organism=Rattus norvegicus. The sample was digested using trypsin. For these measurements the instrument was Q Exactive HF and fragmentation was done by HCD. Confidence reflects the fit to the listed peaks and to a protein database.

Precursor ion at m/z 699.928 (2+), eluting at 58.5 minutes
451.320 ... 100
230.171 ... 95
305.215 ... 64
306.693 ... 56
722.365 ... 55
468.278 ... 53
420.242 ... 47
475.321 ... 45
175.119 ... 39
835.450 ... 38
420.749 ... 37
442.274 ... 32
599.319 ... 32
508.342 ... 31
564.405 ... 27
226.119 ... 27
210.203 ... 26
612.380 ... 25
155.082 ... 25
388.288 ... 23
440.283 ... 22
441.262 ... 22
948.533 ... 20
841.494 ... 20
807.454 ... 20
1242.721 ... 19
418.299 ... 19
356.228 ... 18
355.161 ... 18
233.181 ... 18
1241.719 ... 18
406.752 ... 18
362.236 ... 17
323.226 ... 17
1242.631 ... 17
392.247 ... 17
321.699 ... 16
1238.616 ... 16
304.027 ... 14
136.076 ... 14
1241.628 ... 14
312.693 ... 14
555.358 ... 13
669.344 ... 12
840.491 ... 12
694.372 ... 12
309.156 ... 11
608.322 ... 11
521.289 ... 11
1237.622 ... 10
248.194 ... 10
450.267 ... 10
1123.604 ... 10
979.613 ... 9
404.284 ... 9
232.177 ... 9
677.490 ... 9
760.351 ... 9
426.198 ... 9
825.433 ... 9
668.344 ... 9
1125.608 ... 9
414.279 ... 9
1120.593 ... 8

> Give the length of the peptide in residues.
7 amino acid residues.

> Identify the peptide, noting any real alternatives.
[+304.2071]-DTSNLLK[+304.2071], 0.99

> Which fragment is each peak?
305.215 whole tag | 392.247 a1 | 420.242 b1 | 451.320 y1 | 521.289 b2 | 564.405 y2 | 608.322 b3 | 677.490 y3 | 694.372 a4 | 722.365 b4 | 807.454 a5 | 835.450 b5 | 948.533 b6 | 979.613 y6